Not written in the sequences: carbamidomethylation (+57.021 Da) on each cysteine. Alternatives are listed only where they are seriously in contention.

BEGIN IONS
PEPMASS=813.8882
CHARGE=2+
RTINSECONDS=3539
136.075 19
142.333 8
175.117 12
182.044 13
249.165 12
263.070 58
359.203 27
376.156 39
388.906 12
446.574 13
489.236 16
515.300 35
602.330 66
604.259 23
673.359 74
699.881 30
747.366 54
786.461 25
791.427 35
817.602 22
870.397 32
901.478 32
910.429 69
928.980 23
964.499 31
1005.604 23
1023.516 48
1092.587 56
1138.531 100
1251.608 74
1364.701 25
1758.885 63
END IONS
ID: DM[Oxidation]IIDLYGLDSAER
Assignment confidence: 0.99
Also possible: nothing close
Formula: C69H111N17O26S; Monoisotopic mass: 1625.7607 Da; Error: +0.7 ppm; Share of listed intensity explained: 46%; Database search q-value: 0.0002; Precursor neutral mass: 1625.762 Da
Annotated peaks: 136.075 [immonium Y] | 175.117 [y1] | 263.070 [b2] | 376.156 [b3] | 489.236 [b4] | 604.259 [b5] | 747.366 [y7] | 910.429 [y8] | 1023.516 [y9] | 1138.531 [y10] | 1251.608 [y11] | 1364.701 [y12]

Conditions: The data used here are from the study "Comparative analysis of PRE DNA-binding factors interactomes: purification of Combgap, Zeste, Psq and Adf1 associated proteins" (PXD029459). The sample comes from Drosophila melanogaster. Sample details: strain: S2 cells; material: nuclear extract; extract: immunoprecipitation eluate. Protease used: trypsin. Recorded on Orbitrap Fusion Lumos.